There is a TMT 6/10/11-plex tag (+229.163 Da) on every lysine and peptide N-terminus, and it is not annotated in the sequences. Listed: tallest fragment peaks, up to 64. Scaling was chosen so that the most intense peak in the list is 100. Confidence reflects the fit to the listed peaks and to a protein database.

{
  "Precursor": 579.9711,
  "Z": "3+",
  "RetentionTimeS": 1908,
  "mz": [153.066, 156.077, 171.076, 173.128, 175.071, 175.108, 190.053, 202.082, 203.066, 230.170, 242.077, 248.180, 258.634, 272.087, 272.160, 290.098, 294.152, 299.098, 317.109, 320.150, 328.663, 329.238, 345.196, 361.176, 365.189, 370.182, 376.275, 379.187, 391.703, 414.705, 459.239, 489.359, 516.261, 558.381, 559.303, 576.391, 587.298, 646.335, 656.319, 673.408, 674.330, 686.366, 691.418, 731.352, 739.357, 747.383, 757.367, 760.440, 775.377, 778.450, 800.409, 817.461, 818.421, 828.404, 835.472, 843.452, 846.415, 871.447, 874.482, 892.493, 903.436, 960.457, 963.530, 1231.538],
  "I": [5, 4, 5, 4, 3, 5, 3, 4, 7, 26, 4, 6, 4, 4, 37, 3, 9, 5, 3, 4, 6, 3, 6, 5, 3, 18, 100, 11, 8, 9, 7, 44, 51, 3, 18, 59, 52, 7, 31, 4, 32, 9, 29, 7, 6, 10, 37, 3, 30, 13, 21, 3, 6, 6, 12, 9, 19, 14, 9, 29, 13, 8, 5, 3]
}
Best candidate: DNGASTAGGSDSLK (confidence 99%)
PTMs: only the fixed ones
Calculated monoisotopic mass: 1736.8947 Da
Error: -1.8 ppm
Backbone bonds with an ion: 13 of 13
Order taken from the database: none
Annotation:
m/z 376.275: y1 +K
m/z 489.359: y2 +L
m/z 576.391: y3 +S
m/z 691.418: y4 +D
m/z 778.450: y5 +S
m/z 835.472: y6 +G
m/z 892.493: y7 +G
m/z 963.530: y8 +A
m/z 345.196: b1 +D
m/z 459.239: b2 +N
m/z 516.261: b3 +G
m/z 587.298: b4 +A
m/z 674.330: b5 +S
m/z 775.377: b6 +T
m/z 846.415: b7 +A
m/z 903.436: b8 +G
m/z 960.457: b9 +G
m/z 558.381: y3-H2O
m/z 673.408: y4-H2O
m/z 760.440: y5-H2O
m/z 817.461: y6-H2O
m/z 874.482: y7-H2O
m/z 656.319: b5-H2O
m/z 757.367: b6-H2O
m/z 828.404: b7-H2O
m/z 1231.538: b12-H2O
m/z 559.303: a4
m/z 646.335: a5
m/z 747.383: a6
m/z 818.421: a7
m/z 175.071: int SD-CO
m/z 202.082: int GGS
m/z 203.066: int SD
m/z 272.087: int SDS-H2O
m/z 290.098: int SDS
m/z 317.109: int GGSD
m/z 230.170: whole tag

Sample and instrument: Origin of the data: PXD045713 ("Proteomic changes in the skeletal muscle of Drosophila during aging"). organism=Drosophila melanogaster. Recorded for this sample: run type: fraction series; strain: w1118; material: thorax (skeletal muscle), male; mixed conditions: age 1 week and 8 weeks; fraction: 2. Protein cleavage by trypsin. Fragmentation by HCD; spectra measured on Orbitrap Fusion.